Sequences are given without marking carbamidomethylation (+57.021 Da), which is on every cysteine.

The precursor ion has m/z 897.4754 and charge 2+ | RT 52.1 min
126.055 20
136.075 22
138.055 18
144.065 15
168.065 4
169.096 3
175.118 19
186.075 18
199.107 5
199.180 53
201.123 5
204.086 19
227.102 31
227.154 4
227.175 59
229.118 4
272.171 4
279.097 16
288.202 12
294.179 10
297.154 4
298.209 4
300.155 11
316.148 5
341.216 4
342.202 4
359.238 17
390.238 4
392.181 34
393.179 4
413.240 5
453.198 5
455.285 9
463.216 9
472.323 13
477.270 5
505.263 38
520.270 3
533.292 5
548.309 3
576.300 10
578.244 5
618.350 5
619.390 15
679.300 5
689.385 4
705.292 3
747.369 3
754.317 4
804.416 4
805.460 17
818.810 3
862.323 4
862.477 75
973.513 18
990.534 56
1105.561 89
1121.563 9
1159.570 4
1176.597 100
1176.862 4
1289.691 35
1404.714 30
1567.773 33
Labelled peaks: 175.118 (y1 +R), 288.202 (y2 +L), 359.238 (y3 +A), 472.323 (y4 +L), 619.390 (y5 +F), 805.460 (y7 +GE), 862.477 (y8 +G), 990.534 (y9 +Q), 1105.561 (y10 +D), 1176.597 (y11 +A), 1289.691 (y12 +L), 1404.714 (y13 +D), 1567.773 (y14 +Y), 227.175 (b2 +LI), 390.238 (b3 +Y), 505.263 (b4 +D), 618.350 (b5 +L), 689.385 (b6 +A), 804.416 (b7 +D), 973.513 (y9-NH3), 1159.570 (y11-NH3), 199.180 (a2), 477.270 (a4), 201.123 (int(DL-CO)), 229.118 (int(DL)), 279.097 (int(YD)), 298.209 (int(LAL)), 300.155 (int(DLA)), 392.181 (int(IYD)), 463.216 (int(YDLA)), 136.075 (imm Y)
Likeliest peptide: LIYDLADQGGEFLALR (99%)
Modifications: none; Chemical formula: C82H128N20O25; Calculated mass: 1792.9359 Da; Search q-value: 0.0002; Precursor neutral mass: 1792.936 Da

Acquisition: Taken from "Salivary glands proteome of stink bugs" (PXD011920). Sample conditions: material: salivary glands (mature females); extract: soluble protein, trypsin digest. The sample was digested using trypsin. Instrument of acquisition: Q Exactive Plus.